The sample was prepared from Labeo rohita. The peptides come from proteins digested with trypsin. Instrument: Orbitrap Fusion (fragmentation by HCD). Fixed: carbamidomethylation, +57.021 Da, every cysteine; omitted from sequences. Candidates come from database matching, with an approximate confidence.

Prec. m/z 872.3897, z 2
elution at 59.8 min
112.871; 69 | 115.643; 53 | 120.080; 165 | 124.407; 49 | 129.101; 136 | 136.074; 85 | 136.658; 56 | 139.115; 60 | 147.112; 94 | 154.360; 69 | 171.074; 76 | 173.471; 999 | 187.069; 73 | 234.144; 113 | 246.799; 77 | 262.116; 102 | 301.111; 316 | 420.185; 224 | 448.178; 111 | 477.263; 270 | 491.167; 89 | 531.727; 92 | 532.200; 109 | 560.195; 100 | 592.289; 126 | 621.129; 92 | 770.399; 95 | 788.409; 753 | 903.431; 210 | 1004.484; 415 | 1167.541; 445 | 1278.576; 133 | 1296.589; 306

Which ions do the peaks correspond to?
m/z 147.112: y1 +K
m/z 234.144: y2 +S
m/z 477.263: y5 +GSV
m/z 592.289: y6 +D
m/z 788.409: y8 +PV
m/z 903.431: y9 +D
m/z 1004.484: y10 +T
m/z 1167.541: y11 +Y
m/z 1296.589: y12 +E
m/z 187.069: b2 +AD
m/z 301.111: b3 +N
m/z 448.178: b4 +F
m/z 129.101: y1-H2O
m/z 770.399: y8-H2O
m/z 1278.576: y12-H2O
m/z 560.195: b5-NH3
m/z 420.185: a4
m/z 262.116: internal NF
m/z 120.080: imm. F
m/z 136.074: imm. Y

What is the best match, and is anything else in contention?
  ADNFEYTDPVDGSVSK	almost certain

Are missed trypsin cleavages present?
Zero missed sites.